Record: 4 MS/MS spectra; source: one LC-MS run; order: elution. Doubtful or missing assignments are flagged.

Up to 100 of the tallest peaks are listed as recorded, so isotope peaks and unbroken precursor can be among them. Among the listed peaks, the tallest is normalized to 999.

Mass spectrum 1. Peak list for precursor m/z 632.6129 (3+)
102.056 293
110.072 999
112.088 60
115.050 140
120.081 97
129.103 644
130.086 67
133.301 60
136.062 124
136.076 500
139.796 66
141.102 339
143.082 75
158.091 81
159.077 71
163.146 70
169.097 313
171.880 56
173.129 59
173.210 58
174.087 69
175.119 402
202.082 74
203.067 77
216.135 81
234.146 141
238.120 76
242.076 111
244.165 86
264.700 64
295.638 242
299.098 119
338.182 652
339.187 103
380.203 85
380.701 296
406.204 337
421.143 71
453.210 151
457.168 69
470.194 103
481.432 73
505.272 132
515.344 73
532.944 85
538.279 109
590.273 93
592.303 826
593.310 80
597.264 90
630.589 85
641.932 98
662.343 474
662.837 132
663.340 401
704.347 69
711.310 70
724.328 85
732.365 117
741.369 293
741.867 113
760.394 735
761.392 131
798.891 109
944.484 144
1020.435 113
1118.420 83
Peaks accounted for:
175.119 y1
406.204 y4
505.272 y5
592.303 y6
760.394 y8
380.701 y8^2
944.484 y10
115.050 b2
202.082 b3
158.091 y1-17
662.343 y14-98^2
741.369 y16-98^2
798.891 y17-98^2
299.098 b4-18
457.168 b6-18
711.310 b8-17
1118.420 b12-18
174.087 a3
112.088 imm(R-17)
593.310 y6 iso1
741.867 y16-98^2 iso1
761.392 y8 iso1
Best match: GGSDGTPRGS[+79.9663]PSPASVSSGR (confidence 95%)

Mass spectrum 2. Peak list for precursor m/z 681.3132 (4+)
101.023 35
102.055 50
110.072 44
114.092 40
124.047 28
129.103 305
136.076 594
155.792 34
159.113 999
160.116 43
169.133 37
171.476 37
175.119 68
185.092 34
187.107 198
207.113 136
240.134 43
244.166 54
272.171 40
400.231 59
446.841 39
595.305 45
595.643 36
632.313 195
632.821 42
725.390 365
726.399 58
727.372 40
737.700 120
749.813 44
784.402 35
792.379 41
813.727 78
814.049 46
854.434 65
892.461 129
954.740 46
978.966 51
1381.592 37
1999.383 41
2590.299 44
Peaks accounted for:
175.119 y1
272.171 y2
400.231 y3
725.390 y6
854.434 y7
187.107 b2
892.461 y15-98^2
159.113 a2
102.055 imm(E)
110.072 imm(H)
136.076 imm(Y)
160.116 a2 iso1
726.399 y6 iso1
Best match: SVYATM[+15.9949]GDHENRS[+79.9663]PVKEPVEQPR (confidence 90%)

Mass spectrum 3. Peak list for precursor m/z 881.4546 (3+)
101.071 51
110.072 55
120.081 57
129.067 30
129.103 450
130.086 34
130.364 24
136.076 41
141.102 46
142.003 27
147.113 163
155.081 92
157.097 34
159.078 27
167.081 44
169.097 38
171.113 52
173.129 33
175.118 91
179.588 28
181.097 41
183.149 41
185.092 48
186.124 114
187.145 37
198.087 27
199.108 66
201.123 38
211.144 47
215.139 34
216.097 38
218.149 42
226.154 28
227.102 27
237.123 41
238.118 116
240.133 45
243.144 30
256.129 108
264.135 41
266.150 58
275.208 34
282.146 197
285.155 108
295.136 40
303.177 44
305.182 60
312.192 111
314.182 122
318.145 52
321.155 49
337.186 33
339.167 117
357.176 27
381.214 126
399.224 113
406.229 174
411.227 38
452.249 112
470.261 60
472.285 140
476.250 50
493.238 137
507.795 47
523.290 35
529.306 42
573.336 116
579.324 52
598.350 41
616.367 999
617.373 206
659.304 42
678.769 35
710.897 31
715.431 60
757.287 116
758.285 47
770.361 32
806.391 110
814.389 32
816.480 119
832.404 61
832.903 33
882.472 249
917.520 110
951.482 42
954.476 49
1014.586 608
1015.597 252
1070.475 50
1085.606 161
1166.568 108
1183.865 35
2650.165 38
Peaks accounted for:
147.113 y1
218.149 y2
305.182 y3
406.229 y4
616.367 y6
715.431 y7
816.480 y8
917.520 y9
1014.586 y10
507.795 y10^2
1085.606 y11
186.124 b2
243.144 b3
314.182 b4
411.227 b5
579.324 b7
129.103 y1-18
130.086 y1-17
201.123 y2-17
598.350 y6-18
169.097 b2-17
1070.475 b12-18
770.361 b17-18^2
101.071 internal GA-28
129.067 internal GA
155.081 internal PG
157.097 internal PS-28
159.078 internal GT
167.081 internal PS-18
171.113 internal PT-28
181.097 internal PT-18
183.149 internal PI-28
185.092 internal PS
187.145 internal TL-28
199.108 internal PT
211.144 internal PI
215.139 internal TL
238.118 internal PGT-18
256.129 internal PGT
264.135 internal PSP-18
266.150 internal APP
282.146 internal PSP
312.192 internal PIT
337.186 internal APPA
339.167 internal PSPG
357.176 internal PGTT
399.224 internal PTTV
470.261 internal PGTTL
617.373 y6 iso1
1015.597 y10 iso1
Best match: GKGAPPAGTS[+79.9663]PSPGTTLAPTTVPITSAK (confidence 55%); or GKGAPPAGTSPS[+79.9663]PGTTLAPTTVPITSAK (confidence 20%); or GKGAPPAGT[+79.9663]SPSPGTTLAPTTVPITSAK (confidence 20%)
These differ only in where the modification sits.

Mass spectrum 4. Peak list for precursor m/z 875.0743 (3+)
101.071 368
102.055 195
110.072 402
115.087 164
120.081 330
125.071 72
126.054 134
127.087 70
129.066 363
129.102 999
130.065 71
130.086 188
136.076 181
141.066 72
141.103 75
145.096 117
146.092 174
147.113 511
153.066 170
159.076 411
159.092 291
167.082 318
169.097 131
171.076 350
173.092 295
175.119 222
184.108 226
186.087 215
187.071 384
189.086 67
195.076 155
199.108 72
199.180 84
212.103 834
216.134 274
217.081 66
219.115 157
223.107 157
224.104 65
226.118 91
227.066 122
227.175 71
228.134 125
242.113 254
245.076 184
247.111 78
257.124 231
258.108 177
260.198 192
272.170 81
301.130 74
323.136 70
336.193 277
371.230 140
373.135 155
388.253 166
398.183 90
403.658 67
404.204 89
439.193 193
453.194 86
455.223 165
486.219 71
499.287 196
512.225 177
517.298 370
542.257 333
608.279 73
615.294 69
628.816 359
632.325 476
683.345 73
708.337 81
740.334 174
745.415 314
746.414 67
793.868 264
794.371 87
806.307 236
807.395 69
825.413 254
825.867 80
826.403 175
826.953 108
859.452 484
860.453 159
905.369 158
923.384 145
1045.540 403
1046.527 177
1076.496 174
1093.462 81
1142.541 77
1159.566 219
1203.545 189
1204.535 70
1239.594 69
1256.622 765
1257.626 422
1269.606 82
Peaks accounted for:
147.113 y1
260.198 y2
388.253 y3
517.298 y4
632.325 y5
745.415 y6
859.452 y7
1045.540 y8
1159.566 y9
1256.622 y10
628.816 y10^2
807.395 y14^2
187.071 b2
923.384 b9
129.102 y1-18
130.086 y1-17
371.230 y3-17
499.287 y4-18
615.294 y5-17
1142.541 y9-17
1239.594 y10-17
455.223 b5-18
542.257 b6-98
806.307 b8-18
403.658 b8-18^2
825.413 b9-98
905.369 b9-18
453.194 b9-18^2
1093.462 b11-18
1269.606 b14-98
159.076 a2
257.124 internal AGQ
373.135 internal DEQ
398.183 internal PNW
486.219 internal LDEQ
512.225 internal PNWN
740.334 internal PNWNLD
101.071 imm(Q)
102.055 imm(E)
159.092 imm(W)
746.414 y6 iso1
860.453 y7 iso1
1257.626 y10 iso1
Best match: DASKAS[+79.9663]PSVSTAGQPNWNLDEQLK (confidence 85%); or DAS[+79.9663]KASPSVSTAGQPNWNLDEQLK (confidence 10%)
These differ only in where the modification sits.

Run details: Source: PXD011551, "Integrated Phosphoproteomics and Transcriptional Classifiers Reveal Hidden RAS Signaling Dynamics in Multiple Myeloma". The material is from Homo sapiens. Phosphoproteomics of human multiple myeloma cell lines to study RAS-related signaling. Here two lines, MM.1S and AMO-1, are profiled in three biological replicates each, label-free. Sample conditions: health: multiple myeloma; strain: MM.1S; extract: phosphopeptide enrichment (Fe3+-IMAC). Digestion: trypsin. MS/MS on Q Exactive Plus, fragmentation by HCD.